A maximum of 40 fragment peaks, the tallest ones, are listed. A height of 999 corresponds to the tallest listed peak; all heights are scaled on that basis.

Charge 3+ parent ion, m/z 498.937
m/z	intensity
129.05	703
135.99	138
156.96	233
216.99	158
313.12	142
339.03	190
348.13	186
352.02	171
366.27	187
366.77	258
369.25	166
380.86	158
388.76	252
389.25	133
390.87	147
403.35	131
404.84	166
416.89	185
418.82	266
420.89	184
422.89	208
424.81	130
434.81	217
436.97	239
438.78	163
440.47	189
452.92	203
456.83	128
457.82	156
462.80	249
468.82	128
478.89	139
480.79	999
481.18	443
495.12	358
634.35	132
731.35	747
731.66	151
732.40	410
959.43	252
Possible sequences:
1. GVDTYDIPAFLRK (90%)
Formula: C69H107N17O20
Theoretical neutral mass: 1493.7878 Da
Matched intensity: 38%
Backbone bonds with an ion: 5 of 12
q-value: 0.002
From protein: Cell division protein FtsZ (ftsZ, Q0K6M9)
Location: 382-394
Taxon: Cupriavidus necator
Precursor neutral mass: 1493.789 Da
Stretches of unproven order: G1-V2, D3-Y5, A9-K13
Matched peaks: 129.05 a2 or y1-18, 135.99 imm. Y, 156.96 b2, 366.27 y6(2+), 422.89 y7(2+), 457.82 b9-18(2+), 480.79 y8(2+), 634.35 y5, 731.35 y6, 959.43 y8

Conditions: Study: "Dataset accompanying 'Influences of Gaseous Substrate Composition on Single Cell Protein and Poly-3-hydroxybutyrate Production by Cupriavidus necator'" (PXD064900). The sample under study is from Cupriavidus necator H16. Sample conditions: strain: H16 (ATCC 17699); material: cell pellet; medium: defined minimal medium DSM 55 modified. The digest was prepared with trypsin. Data acquired on Orbitrap Fusion Lumos. Fragments were measured at unit resolution, so match them within 0.5 m/z.